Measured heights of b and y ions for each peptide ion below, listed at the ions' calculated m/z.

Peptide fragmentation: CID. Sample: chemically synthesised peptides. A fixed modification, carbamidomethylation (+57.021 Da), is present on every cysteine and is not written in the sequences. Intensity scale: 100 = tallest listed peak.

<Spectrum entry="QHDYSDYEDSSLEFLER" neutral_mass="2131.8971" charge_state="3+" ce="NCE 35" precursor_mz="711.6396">
<mz>272.61 304.16 316.13 373.64 381.15 403.72 417.25 447.24 455.17 490.76 519.69 544.22 548.27 564.31 577.21 612.79 620.72 631.25 664.24 693.36 694.32 720.78 746.27 751.84 785.30 795.35 806.44 858.84 876.88 893.47 909.34 915.38 934.40 980.50 1038.38 1095.53 1153.41 1224.57 1240.44 1327.47</mz>
<RelativeIntensity>2 18 1 1 2 4 16 6 2 4 11 2 7 48 14 15 25 4 21 100 72 3 3 2 57 2 24 27 2 22 6 54 2 38 6 6 2 3 2 1</RelativeIntensity>
<assignment>"b4++" "y2" "b5++" "b6++" "b3" "y6++" "y3" "y7++" "b7++" "y8++" "b8++" "b4" "y9++" "y4" "b9++" "y10++" "b10++" "b5" "b11++" "y5" "y11++" "b12++" "b6" "y12++" "b13++" "y13++" "y6" "b14++" "y14++" "y7" "b7" "b15++" "y15++" "y8" "b8" "y9" "b9" "y10" "b10" "b11"</assignment>
</Spectrum>

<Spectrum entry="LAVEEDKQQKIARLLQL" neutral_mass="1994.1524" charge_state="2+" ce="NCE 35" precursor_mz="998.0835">
<mz>373.24 413.24 542.28 642.43 657.31 669.93 713.47 727.45 755.42 785.40 791.97 811.96 826.55 856.49 868.51 906.02 913.46 932.54 941.54 954.65 1041.52 1082.70 1169.62 1210.76 1282.70 1338.86 1353.74 1453.88 1509.84 1582.93 1711.97 1736.01</mz>
<RelativeIntensity>2 2 2 14 8 9 31 9 13 6 9 23 27 10 95 6 10 100 31 16 7 18 8 20 11 24 8 9 3 3 2 2</RelativeIntensity>
<assignment>"y3" "b4" "b5" "y5" "b6" "y11++" "y6" "y12++" "b13++" "b7" "y13++" "b14++" "y7" "y14++" "b15++" "y15++" "b8" "b16++" "y16++" "y8" "b9" "y9" "b10" "y10" "b11" "y11" "b12" "y12" "b13" "y13" "y14" "b15"</assignment>
</Spectrum>

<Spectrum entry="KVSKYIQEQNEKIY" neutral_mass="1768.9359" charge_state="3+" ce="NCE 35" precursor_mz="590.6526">
<mz>182.08 228.17 276.66 295.17 315.20 397.71 423.26 424.26 443.30 462.23 488.78 526.26 552.30 582.80 606.36 609.83 664.33 666.35 674.35 719.45 728.38 738.40 771.89 794.94 821.43 847.50 923.45 976.55 1051.51 1104.60 1347.69</mz>
<RelativeIntensity>6 2 1 12 2 2 5 5 6 5 5 10 78 18 6 5 4 16 18 13 73 100 45 81 85 4 9 2 2 2 1</RelativeIntensity>
<assignment>"y1" "b2" "y4++" "y2" "b3" "y6++" "y3" "b7++" "b4" "y7++" "b8++" "y8++" "y4" "y9++" "b5" "b10++" "y10++" "y5" "b11++" "b6" "y11++" "b12++" "y12++" "b13++" "y13++" "b7" "y7" "b8" "y8" "b9" "b11"</assignment>
</Spectrum>

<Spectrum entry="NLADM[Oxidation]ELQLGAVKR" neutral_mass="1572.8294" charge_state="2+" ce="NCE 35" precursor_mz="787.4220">
<mz>299.17 303.21 402.28 414.20 473.32 530.34 580.83 638.34 643.42 673.86 690.28 700.37 730.40 771.48 803.36 884.57 931.42 1013.61 1044.50 1160.65 1172.56 1271.63 1275.67 1346.71</mz>
<RelativeIntensity>7 36 21 7 14 86 64 43 71 100 14 29 29 64 7 57 7 29 21 29 7 14 36 21</RelativeIntensity>
<assignment>"b3" "y2" "y3" "b4" "y4" "y5" "y10++" "y11++" "y6" "y12++" "b6" "b13++" "y13++" "y7" "b7" "y8" "b8" "y9" "b9" "y10" "b11" "b12" "y11" "y12"</assignment>
</Spectrum>

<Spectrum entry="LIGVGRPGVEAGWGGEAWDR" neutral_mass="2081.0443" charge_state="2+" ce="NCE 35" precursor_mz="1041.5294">
<mz>383.27 476.23 547.26 596.39 676.30 695.31 733.33 743.84 750.46 768.40 790.35 821.89 849.53 850.40 896.96 899.93 928.45 954.47 976.43 978.57 984.99 1033.45 1049.61 1104.49 1106.63 1233.53 1292.71 1332.60 1349.73 1389.62 1406.75 1486.67 1535.80 1606.83 1792.91 1907.94</mz>
<RelativeIntensity>3 3 35 31 1 1 6 6 3 2 14 9 9 8 3 4 14 2 11 56 4 53 4 64 10 16 15 4 9 6 7 100 55 13 4 94</RelativeIntensity>
<assignment>"b4" "y3" "y4" "b6" "y5" "y13++" "y6" "y14++" "b8" "b16++" "y7" "y15++" "b9" "y16++" "b18++" "y17++" "y18++" "b19++" "y8" "b10" "y19++" "y9" "b11" "y10" "b12" "y11" "b13" "y12" "b14" "y13" "b15" "y14" "b16" "b17" "b18" "b19"</assignment>
</Spectrum>

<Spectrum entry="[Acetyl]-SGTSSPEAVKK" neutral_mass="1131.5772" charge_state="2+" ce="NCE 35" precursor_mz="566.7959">
<mz>187.07 275.21 288.12 336.21 374.28 375.15 379.72 423.24 445.31 462.18 473.76 493.74 502.27 574.36 671.41 688.28 758.44 759.32 845.47 858.38 946.52 986.48 1003.54</mz>
<RelativeIntensity>1 24 24 7 8 4 6 15 25 6 13 24 63 3 100 4 63 35 68 8 3 2 4</RelativeIntensity>
<assignment>"b2" "y2" "b3" "y6++" "y3" "b4" "y7++" "y8++" "y4" "b5" "y9++" "b10++" "y10++" "y5" "y6" "b7" "y7" "b8" "y8" "b9" "y9" "b10" "y10"</assignment>
</Spectrum>

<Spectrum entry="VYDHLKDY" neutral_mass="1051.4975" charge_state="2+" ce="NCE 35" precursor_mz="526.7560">
<mz>263.14 297.11 378.17 378.71 395.69 425.20 436.22 477.22 515.22 538.29 628.31 675.35 756.40 790.37 871.43 953.44</mz>
<RelativeIntensity>33 50 33 33 50 33 67 67 17 33 50 50 50 100 17 17</RelativeIntensity>
<assignment>"b2" "y2" "b3" "b6++" "y6++" "y3" "b7++" "y7++" "b4" "y4" "b5" "y5" "b6" "y6" "b7" "y7"</assignment>
</Spectrum>

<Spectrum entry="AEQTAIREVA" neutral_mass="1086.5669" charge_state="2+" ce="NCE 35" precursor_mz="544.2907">
<mz>201.09 329.15 385.71 430.19 444.25 450.23 474.27 499.77 501.23 508.77 587.35 614.31 658.39 759.44 770.42 887.49 899.46</mz>
<RelativeIntensity>3 3 3 4 23 12 13 100 16 4 17 7 5 6 3 3 14</RelativeIntensity>
<assignment>"b2" "b3" "b7++" "b4" "y8++" "b8++" "y4" "b9++" "b5" "y9++" "y5" "b6" "y6" "y7" "b7" "y8" "b8"</assignment>
</Spectrum>

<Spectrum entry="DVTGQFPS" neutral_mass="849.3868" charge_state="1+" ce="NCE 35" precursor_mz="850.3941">
<mz>316.15 350.17 501.23 535.25 636.30 648.30 745.35</mz>
<RelativeIntensity>1 6 7 2 12 100 4</RelativeIntensity>
<assignment>"b3" "y3" "b5" "y5" "y6" "b6" "b7"</assignment>
</Spectrum>

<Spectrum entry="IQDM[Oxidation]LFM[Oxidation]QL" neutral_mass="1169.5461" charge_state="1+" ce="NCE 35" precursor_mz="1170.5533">
<mz>407.20 504.21 554.26 617.30 667.35 764.36 814.38 911.40 929.41 1039.46 1057.47</mz>
<RelativeIntensity>6 6 15 17 13 41 9 63 35 100 5</RelativeIntensity>
<assignment>"y3" "b4" "y4" "b5" "y5" "b6" "y6" "b7" "y7" "b8" "y8"</assignment>
</Spectrum>

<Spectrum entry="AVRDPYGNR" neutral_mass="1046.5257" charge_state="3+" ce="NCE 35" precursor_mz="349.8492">
<mz>171.11 175.12 221.62 255.13 270.15 289.16 303.65 327.21 346.18 380.19 439.22 442.24 488.75 509.25 539.29 606.30</mz>
<RelativeIntensity>6 11 20 2 5 4 100 1 32 2 38 51 6 6 6 9</RelativeIntensity>
<assignment>"b2" "y1" "b4++" "y4++" "b5++" "y2" "y5++" "b3" "y3" "b7++" "y7++" "b4" "y8++" "y4" "b5" "y5"</assignment>
</Spectrum>

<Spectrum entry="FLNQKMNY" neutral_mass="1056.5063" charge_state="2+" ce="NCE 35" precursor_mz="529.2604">
<mz>182.08 261.16 278.13 296.12 375.20 381.70 399.18 427.16 438.72 455.73 503.26 555.26 631.36 683.32 762.40 797.36 876.44 910.45</mz>
<RelativeIntensity>27 31 1 11 7 3 10 4 49 7 16 11 5 14 27 100 42 5</RelativeIntensity>
<assignment>"y1" "b2" "y4++" "y2" "b3" "b6++" "y6++" "y3" "b7++" "y7++" "b4" "y4" "b5" "y5" "b6" "y6" "b7" "y7"</assignment>
</Spectrum>

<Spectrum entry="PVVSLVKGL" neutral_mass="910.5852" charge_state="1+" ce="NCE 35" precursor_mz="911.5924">
<mz>296.20 317.22 383.23 416.29 496.31 529.37 595.38 616.40 715.47 723.48 780.50</mz>
<RelativeIntensity>9 5 6 6 42 3 100 7 6 66 64</RelativeIntensity>
<assignment>"b3" "y3" "b4" "y4" "b5" "y5" "b6" "y6" "y7" "b7" "b8"</assignment>
</Spectrum>